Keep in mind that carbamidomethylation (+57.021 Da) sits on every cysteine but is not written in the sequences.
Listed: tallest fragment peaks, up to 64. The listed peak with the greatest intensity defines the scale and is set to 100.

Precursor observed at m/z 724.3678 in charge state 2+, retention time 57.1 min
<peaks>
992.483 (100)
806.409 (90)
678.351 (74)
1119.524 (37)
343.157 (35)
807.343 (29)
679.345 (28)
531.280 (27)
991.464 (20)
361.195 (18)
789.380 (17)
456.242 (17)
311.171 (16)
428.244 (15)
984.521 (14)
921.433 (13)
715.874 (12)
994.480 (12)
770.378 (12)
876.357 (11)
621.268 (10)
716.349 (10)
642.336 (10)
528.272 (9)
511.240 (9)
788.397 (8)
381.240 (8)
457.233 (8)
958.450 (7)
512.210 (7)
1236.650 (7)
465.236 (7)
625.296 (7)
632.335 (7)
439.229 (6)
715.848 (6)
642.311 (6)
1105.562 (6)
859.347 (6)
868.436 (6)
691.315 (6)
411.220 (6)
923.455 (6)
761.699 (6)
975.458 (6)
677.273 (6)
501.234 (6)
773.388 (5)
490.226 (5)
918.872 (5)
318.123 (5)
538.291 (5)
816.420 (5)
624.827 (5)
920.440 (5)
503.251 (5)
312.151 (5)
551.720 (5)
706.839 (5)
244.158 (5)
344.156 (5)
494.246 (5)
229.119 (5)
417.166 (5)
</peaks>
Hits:
1. IDNLWQFENLR, probability 0.99
Chemical formula: C66H98N18O19 | Mass error: -3.1 ppm | Share of listed intensity explained: 50% | Observed mass: 1446.721 Da
Labelled peaks:
229.119	b2
343.157	b3
428.244	a4
456.242	b4
531.280	y4
625.296	b5-NH3
642.311	b5
678.351	y5
715.848	parent-NH3++
716.349	parent-NH3++ iso1
770.378	b6
788.397	y6-H2O
789.380	y6-NH3
806.409	y6
975.458	y7-NH3
992.483	y7
1105.562	y8
Probably mixed in: NTLQAIWMMDPK, 2+, precursor 724.35. Ions: b4 457.233, y4 490.226, b5 528.272, y5 621.268, y6 807.343, y8 991.464, y9 1119.524

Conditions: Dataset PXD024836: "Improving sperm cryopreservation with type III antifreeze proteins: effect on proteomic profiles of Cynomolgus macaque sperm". Experimental condition: organism: Macaca fascicularis; material: sperm. Digestion was done with trypsin. Instrument: timsTOF Pro.